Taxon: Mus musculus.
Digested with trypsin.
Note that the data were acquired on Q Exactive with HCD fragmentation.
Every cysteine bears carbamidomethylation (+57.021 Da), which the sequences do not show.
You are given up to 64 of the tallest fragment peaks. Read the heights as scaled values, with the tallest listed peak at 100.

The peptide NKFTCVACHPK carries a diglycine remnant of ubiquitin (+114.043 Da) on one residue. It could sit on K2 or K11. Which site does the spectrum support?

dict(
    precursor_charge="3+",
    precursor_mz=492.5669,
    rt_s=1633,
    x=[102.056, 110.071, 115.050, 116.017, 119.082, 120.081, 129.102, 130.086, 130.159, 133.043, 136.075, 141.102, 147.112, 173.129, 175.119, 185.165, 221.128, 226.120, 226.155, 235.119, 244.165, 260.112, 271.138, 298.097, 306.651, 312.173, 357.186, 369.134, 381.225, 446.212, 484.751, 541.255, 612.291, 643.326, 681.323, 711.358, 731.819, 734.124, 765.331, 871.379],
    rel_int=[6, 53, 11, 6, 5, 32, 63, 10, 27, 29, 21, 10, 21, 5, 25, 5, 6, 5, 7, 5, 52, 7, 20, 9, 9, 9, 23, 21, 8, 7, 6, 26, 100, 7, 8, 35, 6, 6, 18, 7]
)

The modification is placed on K2, which gives NK[GG]FTCVACHPK. The ions y2 at 244.165, y5 at 612.291 and y6 at 711.358 fit K2 and not K11.

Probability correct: 0.99
Interpreted peaks: 147.112 [y1], 244.165 [y2], 381.225 [y3], 541.255 [y4], 612.291 [y5], 306.651 [y5++], 711.358 [y6], 871.379 [y7], 681.323 [y10++], 357.186 [b2], 765.331 [b5], 129.102 [y1-H2O], 130.086 [y1-NH3], 226.155 [y2-H2O], 235.119 [int(HP)], 298.097 [int(CH)], 369.134 [int(ACH)], 110.071 [H immonium], 120.081 [F immonium], 133.043 [C(cam) immonium]